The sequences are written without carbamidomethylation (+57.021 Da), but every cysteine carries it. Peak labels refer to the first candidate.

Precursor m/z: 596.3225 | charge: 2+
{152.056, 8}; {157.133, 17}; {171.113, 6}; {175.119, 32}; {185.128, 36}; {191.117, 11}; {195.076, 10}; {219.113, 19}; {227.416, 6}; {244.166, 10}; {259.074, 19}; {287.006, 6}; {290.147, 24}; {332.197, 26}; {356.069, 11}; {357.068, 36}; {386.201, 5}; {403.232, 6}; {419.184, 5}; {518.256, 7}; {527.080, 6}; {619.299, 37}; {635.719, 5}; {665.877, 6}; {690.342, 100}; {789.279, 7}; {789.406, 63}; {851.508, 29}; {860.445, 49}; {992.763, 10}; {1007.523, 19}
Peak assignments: y1 (175.119), y2 (290.147), y3 (419.184), y4 (518.256), y5 (619.299), y6 (690.342), y7 (789.406), y8 (860.445), y9 (1007.523), b2 (185.128), b3 (332.197), b4 (403.232), y7-H2O²⁺ (386.201), a2 (157.133), int. AV (171.113), int. AF-CO (191.117), int. AF (219.113)
Candidates:
#1 LAFAVATVEDR [very high, 99%]
PTMs: none; Formula: C53H86N14O17; Calculated monoisotopic mass: 1190.6295 Da; Cleavages seen: 9 of 10; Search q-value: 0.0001; Protein match: Mediator of RNA polymerase II transcription subunit 14 (rgr-1, Q03570); Protein positions: 691-701; Organism: Caenorhabditis elegans; Neutral mass: 1190.630 Da

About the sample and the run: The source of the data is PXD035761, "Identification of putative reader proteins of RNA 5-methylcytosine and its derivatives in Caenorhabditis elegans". The sample under study is from Caenorhabditis elegans. The sample: material: whole worm lysate, RNA bait pulldown; time: gravid adult; medium: NGM plates with E. coli HB101. The protease here was trypsin. Measurements were performed with Q Exactive as the instrument. Multiply charged fragments may be listed at their singly charged m/z, since the data were charge-deconvoluted.